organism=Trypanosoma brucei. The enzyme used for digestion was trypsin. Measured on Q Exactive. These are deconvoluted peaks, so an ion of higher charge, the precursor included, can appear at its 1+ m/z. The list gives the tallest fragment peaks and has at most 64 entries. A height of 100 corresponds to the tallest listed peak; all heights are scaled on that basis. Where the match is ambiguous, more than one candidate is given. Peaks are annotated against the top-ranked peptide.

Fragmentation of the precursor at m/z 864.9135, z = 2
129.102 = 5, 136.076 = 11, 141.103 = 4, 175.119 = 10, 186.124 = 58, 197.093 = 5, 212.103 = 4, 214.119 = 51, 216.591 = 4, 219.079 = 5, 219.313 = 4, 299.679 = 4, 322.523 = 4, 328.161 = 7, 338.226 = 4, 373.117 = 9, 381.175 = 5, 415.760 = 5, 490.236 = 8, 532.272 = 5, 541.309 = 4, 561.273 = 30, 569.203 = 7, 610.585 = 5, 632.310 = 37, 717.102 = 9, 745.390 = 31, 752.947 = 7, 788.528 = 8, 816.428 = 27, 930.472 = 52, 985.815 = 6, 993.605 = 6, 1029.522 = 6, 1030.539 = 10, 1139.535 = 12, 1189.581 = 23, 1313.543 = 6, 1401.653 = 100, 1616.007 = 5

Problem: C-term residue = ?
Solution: Arginine (R).

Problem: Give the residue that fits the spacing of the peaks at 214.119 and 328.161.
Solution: The gap amounts to 114.042; the matching residue is asparagine (N) at residue mass 114.043.

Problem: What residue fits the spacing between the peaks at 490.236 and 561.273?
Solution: It works out to 71.037, which fits alanine (A) (residue mass 71.037).

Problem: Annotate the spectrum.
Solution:
175.119: y1
490.236: y4
561.273: y5
632.310: y6
745.390: y7
816.428: y8
930.472: y9
1189.581: y11
1401.653: y13
214.119: b2
328.161: b3
197.093: b2-NH3
186.124: a2
212.103: int NP
373.117: int PDC(+57.02)

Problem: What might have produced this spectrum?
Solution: {"NVNPDC(+57.02)VNALAANNSR": "90%"}

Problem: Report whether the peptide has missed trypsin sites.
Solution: Count: 0.